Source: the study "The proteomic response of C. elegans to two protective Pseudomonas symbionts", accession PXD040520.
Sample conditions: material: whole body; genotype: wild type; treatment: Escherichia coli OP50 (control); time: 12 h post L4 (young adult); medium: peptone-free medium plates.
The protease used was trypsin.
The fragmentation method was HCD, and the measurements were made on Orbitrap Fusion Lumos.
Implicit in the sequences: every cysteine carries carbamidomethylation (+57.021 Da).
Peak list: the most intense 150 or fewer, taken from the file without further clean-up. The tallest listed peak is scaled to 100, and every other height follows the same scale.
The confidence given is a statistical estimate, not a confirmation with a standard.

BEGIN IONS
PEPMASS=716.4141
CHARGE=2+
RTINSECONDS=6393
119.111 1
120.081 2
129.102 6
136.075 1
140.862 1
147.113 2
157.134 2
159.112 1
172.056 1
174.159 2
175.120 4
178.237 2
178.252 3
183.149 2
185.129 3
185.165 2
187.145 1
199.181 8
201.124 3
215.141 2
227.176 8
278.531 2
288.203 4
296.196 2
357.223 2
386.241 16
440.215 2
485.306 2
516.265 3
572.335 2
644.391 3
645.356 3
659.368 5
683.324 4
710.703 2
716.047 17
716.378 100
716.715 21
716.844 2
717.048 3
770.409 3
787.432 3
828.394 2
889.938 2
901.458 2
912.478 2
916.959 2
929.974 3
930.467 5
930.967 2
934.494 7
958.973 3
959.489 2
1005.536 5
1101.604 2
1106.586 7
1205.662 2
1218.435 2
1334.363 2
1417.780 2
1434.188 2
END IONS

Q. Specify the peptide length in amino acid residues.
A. 14 amino acid residues.

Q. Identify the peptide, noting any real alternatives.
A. LLVTAFQSSVPAAK 99%

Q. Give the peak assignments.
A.
F immonium 120.08
y1-H2O 129.10
y1 147.11
a2 199.18
y2-NH3 201.12
b2 227.18
y4 386.24
y5 485.31
y6 572.34
y7 659.37
y8-NH3 770.41
y8 787.43
y9 934.49
y10 1005.54
y11 1106.59
y12 1205.66

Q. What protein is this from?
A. HORMA domain-containing protein (him-3, G5EBG0), residues 70 to 83.

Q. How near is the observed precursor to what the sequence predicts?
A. Calc. m/z 716.4139, error +0.2 ppm.

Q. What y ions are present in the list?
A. y1, y4, y5, y6, y7, y8, y9, y10, y11 and y12.